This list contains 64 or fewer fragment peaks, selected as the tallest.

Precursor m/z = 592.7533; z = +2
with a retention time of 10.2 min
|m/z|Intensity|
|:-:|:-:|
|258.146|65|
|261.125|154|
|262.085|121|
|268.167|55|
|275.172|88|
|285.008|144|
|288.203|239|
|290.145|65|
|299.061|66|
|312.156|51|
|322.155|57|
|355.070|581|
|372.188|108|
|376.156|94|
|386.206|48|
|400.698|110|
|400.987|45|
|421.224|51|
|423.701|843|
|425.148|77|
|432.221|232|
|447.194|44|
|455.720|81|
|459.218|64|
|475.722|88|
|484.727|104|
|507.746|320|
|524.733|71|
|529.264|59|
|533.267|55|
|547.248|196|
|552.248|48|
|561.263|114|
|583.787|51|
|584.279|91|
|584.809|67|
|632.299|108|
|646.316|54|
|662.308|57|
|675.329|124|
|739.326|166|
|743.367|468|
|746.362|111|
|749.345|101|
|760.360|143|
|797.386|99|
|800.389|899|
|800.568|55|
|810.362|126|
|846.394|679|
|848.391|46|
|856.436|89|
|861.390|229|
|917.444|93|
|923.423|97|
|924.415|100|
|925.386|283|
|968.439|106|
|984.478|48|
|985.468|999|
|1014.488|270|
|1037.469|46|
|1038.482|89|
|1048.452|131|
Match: M(+15.99)NYQNDDIR (prob. 45%) or M(+15.99)NYQNDDLR (prob. 45%)
Neutral mass: 1183.492 Da
Annotated peaks for the leading candidate:
| m/z | ion |
|---|---|
| 262.085 | b2 |
| 288.203 | y2 |
| 386.206 | y3-NH3 |
| 425.148 | b3 |
| 632.299 | y5 |
| 760.360 | y6 |
| 923.423 | y7 |
| 1037.469 | y8 |
Probable co-eluting peptide: AVPAPSETEGAR (2+, m/z 592.80): b3 268.167, y4 432.221, y5 533.267, y6 662.308, y7 749.345, y8 846.394, y10 1014.488

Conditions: Digestion: trypsin. Spectra were acquired by HCD fragmentation; the instrument was Orbitrap Exploris 480.